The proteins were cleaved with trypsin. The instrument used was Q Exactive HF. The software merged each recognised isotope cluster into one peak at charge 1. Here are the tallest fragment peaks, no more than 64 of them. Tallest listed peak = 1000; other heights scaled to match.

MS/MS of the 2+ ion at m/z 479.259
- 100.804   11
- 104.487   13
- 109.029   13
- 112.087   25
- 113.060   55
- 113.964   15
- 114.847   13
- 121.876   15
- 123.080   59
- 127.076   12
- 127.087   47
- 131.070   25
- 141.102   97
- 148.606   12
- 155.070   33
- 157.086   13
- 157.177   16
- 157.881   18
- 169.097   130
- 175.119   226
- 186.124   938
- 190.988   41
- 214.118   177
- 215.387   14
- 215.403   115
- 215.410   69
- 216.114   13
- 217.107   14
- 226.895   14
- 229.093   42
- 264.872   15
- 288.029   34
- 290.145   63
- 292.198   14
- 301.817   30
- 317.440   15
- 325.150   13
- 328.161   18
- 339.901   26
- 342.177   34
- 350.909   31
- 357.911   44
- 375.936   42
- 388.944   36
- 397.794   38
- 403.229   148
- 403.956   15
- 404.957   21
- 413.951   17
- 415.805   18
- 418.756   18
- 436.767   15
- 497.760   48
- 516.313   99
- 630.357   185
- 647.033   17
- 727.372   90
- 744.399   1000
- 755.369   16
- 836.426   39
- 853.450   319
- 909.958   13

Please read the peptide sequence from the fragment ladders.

The precursor m/z of 479.259 at charge 2+ translates to a neutral mass of 956.503 Da.

y ladder, read from the C-terminal end, beginning with water plus a proton (19.018):
y1 175.119: +156.101 = R
y2 290.145: +115.026 = D
y3 403.229: +113.084 = L/I
y4 516.313: +113.084 = L/I
y5 630.357: +114.044 = N
y6 744.399: +114.042 = N
From: last y ion; to: whole peptide (MH+); difference: 213.11 = a gap that could be G + R, or N + V

b ions, from the N-terminus, starting at a proton (1.007):
b2 214.118: +213.111 = a gap that could be G + R, or N + V
b3 328.161: +114.043 = N

The steps fix (213.111 Da)NNLLDR, where a mass stands for residues that they leave open. I and L are not distinguished.

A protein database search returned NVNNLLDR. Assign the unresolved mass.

213.111 Da is NV, whose residues add up to 213.111.
Calculated mass 956.504 Da; observed 956.503 Da.

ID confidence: 99%
Assignments: Imm-R-NH3 (112.09); y1 (175.12); a2 (186.12); b2 (214.12); int. NN (229.09); y2 (290.15); b3 (328.16); int. NNL (342.18); y3 (403.23); y4 (516.31); y5 (630.36); y6-NH3 (727.37); y6 (744.40)